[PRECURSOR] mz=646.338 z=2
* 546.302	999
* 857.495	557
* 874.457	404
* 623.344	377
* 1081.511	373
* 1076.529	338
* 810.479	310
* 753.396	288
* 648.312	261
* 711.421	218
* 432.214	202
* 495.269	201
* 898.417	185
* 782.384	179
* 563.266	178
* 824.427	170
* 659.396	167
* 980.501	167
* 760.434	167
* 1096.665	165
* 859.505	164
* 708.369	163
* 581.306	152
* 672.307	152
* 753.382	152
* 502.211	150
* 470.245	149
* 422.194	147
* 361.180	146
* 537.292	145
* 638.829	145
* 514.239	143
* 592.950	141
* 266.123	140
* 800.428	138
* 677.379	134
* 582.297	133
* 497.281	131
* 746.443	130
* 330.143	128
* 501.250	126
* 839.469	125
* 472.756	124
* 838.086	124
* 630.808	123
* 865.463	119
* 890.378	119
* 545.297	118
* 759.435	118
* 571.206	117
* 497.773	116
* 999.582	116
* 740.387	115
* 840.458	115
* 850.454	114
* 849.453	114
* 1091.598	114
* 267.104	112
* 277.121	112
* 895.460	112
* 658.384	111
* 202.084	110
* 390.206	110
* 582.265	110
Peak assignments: y_7+ (857.50), y_8++ +H (497.77), y_9+ +P (1091.60), y_9++ (546.30), b_5+ (582.27), b_7+ +LS (782.38), b_8+ +I (895.46), y_2-H2O+ (266.12), y_2-NH3+ (267.10), y_7-H2O+ (839.47), y_7-NH3+ (840.46), y_9-H2O++ (537.29), int PHFL (495.27)
Putative IDs:
1. AEPHFLSILQH (prob. 0.99)
Modifications: none | Calculated monoisotopic mass: 1290.6721 Da | Intensity explained: 26% | From protein: Protein diaphanous homolog 1 (DIAPH1, O60610) | Protein's organism: Homo sapiens | Precursor neutral mass: 1290.661 Da | Termini: one end was not made by the enzyme | Residues whose order the peaks leave open: A1-E2, L6-S7, L9-H11

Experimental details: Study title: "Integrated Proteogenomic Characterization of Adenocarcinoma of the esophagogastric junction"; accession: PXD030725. Sample species: Homo sapiens. Sample details: material: esophagogastric junction tissue. Digestion of the proteins employed trypsin. Data were collected on autoflex.